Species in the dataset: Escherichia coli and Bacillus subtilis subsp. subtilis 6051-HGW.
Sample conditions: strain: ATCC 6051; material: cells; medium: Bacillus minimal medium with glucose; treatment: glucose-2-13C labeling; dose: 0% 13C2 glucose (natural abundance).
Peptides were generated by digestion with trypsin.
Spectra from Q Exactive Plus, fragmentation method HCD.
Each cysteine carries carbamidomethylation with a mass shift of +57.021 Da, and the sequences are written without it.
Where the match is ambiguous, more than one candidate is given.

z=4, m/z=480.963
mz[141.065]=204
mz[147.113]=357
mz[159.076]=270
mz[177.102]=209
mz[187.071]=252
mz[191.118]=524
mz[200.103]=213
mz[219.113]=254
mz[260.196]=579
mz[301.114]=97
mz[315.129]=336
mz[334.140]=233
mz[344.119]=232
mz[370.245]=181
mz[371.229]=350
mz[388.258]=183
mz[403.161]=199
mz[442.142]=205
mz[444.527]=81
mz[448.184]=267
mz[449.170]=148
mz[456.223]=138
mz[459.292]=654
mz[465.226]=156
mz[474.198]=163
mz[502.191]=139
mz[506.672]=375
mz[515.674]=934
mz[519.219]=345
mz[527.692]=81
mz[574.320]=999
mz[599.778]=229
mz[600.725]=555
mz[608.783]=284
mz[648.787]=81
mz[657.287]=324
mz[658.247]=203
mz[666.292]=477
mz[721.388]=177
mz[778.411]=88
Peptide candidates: {"FADNAADTADIGFDAQLK plus a calcium ion in place of two protons (+37.947 Da), site not determined": 0.90}
Species: Bacillus subtilis
Precursor neutral mass: 1919.823 Da
Fragment matches:
574.32,y_5
459.29,y_4
260.20,y_2
191.12,a_2
666.29,y_12++
147.11,y_1
371.23,y_3-NH3
519.22,b_5
315.13,internal DAQ
657.29,y_12-H2O++
608.78,y_11++
159.08,internal AD-CO
448.18,b_4
219.11,b_2
187.07,internal AD
334.14,b_3
599.78,y_11-H2O++
200.10,internal AQ
388.26,y_3
370.25,y_3-H2O
721.39,y_6
502.19,b_5-NH3
301.11,internal ADN
778.41,y_7